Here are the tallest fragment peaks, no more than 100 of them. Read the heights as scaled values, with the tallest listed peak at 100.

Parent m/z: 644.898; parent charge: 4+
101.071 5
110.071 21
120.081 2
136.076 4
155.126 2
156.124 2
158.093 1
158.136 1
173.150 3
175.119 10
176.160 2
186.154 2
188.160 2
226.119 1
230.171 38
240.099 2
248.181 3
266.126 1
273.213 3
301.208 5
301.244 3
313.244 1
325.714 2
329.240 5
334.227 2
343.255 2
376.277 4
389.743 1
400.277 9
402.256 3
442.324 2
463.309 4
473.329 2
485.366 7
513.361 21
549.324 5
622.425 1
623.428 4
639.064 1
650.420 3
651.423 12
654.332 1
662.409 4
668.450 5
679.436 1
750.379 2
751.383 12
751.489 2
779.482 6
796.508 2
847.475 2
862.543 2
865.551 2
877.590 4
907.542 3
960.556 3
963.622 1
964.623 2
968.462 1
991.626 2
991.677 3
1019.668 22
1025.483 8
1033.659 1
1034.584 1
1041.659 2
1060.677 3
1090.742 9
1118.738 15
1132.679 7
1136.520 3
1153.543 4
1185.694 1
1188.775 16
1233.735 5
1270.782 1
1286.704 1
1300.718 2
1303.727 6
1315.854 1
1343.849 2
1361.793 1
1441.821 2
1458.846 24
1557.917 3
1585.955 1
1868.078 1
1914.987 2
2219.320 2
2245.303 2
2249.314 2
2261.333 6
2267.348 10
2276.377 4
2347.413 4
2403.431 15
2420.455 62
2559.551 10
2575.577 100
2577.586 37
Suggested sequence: [TMT6plex]-ATFIK[TMT6plex]VPQNQNGK[TMT6plex]SK[TMT6plex] [firm, 99%]
PTMs: a TMT 6/10/11-plex tag on the N-terminus, a TMT 6/10/11-plex tag on K5, a TMT 6/10/11-plex tag on K13 and a TMT 6/10/11-plex tag on K15
Formula: C105[13C]16H202N26[15N]4O30
Calculated mass: 2575.5621 Da
Cleavages seen: 12 of 14
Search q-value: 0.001
From protein: Nucleolin (NCL, P19338)
Protein positions: 509-523
Protein's organism: Homo sapiens
Assigned peaks:
mz,ion
101.071,immonium Q
120.081,immonium F
230.171,tag ion
273.213,a1+
301.208,b1+
376.277,y1+
402.256,b2+
463.309,y2+
549.324,b3+
639.064,y11+++
662.409,b4+
877.590,y4+
991.626,y5+
991.677,a5+
1019.668,b5+
1090.742,a6+
1118.738,b6+
1233.735,y7+
1315.854,a8+
1343.849,b8+
1361.793,y8+
1441.821,y9-NH3+
1458.846,y9+
1557.917,y10+
1585.955,b10+
2276.377,y14+

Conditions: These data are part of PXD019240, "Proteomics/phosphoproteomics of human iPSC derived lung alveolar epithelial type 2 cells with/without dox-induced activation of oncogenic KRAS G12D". Species: Homo sapiens. Experimental condition: strain: iPSC line with NKX2-1 GFP and SFTPC tdTomato reporters; material: iPSC-derived alveolar epithelial type 2 cells; genotype: doxycycline-inducible KRAS G12D in AAVS1; extract: whole proteome; tmt mix: doxycycline vs vehicle. Digestion enzyme: trypsin. The peptides were measured on Q Exactive HF-X. Fragments with a clear isotope pattern were recalculated as singly charged ions.